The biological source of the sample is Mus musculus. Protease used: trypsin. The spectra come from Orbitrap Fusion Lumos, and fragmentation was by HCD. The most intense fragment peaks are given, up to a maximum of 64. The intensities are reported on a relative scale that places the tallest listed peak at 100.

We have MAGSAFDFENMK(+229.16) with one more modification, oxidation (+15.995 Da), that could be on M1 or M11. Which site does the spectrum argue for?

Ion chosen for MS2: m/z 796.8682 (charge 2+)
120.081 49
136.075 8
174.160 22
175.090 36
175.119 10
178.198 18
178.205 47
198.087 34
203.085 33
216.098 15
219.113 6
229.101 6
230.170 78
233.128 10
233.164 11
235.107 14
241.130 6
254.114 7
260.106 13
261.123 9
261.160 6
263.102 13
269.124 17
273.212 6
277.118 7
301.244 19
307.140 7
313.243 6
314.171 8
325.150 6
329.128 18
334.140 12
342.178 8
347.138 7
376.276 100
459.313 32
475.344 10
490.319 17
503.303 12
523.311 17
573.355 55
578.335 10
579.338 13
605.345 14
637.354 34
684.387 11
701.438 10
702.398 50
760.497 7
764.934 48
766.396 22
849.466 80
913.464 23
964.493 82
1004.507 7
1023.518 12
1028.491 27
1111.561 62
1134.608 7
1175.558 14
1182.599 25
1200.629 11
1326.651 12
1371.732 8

It is on M11, making the peptide MAGSAFDFENM(+15.99)K(+229.16). When tested against b2+ at 203.085, y3+ at 637.354 and y6+ at 1028.491, the placement at M11 holds and the placement at M1 does not.

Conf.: high
Peak identities: y1+ (376.28), y2+ (523.31), y3+ (637.35), y4+ (766.40), y5+ (913.46), y6+ (1028.49), y7+ (1175.56), b2+ (203.09), b3+ (260.11), b4+ (347.14), y2-CH4SO+ (459.31), y3-CH4SO+ (573.36), y4-CH4SO+ (702.40), y5-CH4SO+ (849.47), y6-CH4SO+ (964.49), y7-CH4SO+ (1111.56), y8-CH4SO+ (1182.60), y10-CH4SO+ (1326.65), b4-H2O+ (329.13), a2+ (175.09), int(AGS-H2O) (198.09), int(AGS) (216.10), int(AFD) (334.14), imm(F) (120.08), intact tag (230.17)